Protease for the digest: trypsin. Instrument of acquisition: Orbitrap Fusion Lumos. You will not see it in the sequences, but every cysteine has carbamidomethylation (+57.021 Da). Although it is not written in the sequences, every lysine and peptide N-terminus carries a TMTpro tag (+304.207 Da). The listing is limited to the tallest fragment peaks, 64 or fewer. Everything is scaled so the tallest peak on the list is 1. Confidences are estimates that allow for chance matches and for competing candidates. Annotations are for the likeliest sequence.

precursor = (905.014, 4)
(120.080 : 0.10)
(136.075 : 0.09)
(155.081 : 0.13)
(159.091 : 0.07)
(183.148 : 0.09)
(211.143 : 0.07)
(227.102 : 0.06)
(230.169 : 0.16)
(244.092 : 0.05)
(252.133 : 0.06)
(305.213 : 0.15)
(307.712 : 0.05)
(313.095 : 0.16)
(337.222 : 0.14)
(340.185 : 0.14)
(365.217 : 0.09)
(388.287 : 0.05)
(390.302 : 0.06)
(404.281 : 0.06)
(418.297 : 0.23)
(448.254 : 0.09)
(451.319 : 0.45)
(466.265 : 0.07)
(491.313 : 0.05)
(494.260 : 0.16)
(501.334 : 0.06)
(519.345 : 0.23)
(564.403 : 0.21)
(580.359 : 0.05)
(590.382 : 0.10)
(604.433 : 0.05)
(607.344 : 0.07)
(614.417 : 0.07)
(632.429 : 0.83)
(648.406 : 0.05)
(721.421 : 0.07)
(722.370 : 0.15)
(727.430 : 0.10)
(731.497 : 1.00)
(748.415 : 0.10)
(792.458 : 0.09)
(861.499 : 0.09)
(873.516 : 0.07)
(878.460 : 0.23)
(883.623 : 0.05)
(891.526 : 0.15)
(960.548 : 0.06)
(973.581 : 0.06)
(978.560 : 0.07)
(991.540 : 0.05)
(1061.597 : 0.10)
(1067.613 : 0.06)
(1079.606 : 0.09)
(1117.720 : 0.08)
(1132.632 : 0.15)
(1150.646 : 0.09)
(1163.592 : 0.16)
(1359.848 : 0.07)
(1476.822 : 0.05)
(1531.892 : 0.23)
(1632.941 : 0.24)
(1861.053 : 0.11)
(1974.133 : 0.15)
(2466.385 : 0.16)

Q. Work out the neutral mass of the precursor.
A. With 1.00728 as the proton mass, (m/z − 1.00728) × 4 = 3616.027 Da.

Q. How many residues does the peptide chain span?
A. Peptide length = 25 residues.

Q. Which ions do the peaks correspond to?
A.
y1	451.319
y2	883.623
y4	1117.720
y6	1359.848
y8	1531.892
y9	1632.941
y10 2+	873.516
y11	1861.053
y12	1974.133
b1	418.297
b2	519.345
b3	632.429
b4	731.497
b5	891.526
b6	978.560
b7	1079.606
b8	1150.646
b2-H2O	501.334
b3-H2O	614.417
b6-H2O	960.548
b7-H2O	1061.597
b8-H2O	1132.632
a1	390.302
a3	604.433
int PG	155.081
int PL-CO	183.148
int PL	211.143
int PGP	252.133
int PLE	340.185
int PGPL	365.217
int PGPLE	494.260
int PGPLEL	607.344
immonium F	120.080
intact tag	305.213

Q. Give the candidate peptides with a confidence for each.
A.
1. LTLVCSTAPGPLELDLTGDLESFKK | 99%
Probably mixed in: VSVMANTPSGPVEAFDFAEYQPELFEK, charge 4, m/z 903.46; its peaks: b2 491.313, y2 580.359, b3 590.382, b4 721.421, y3 727.430, b5 792.458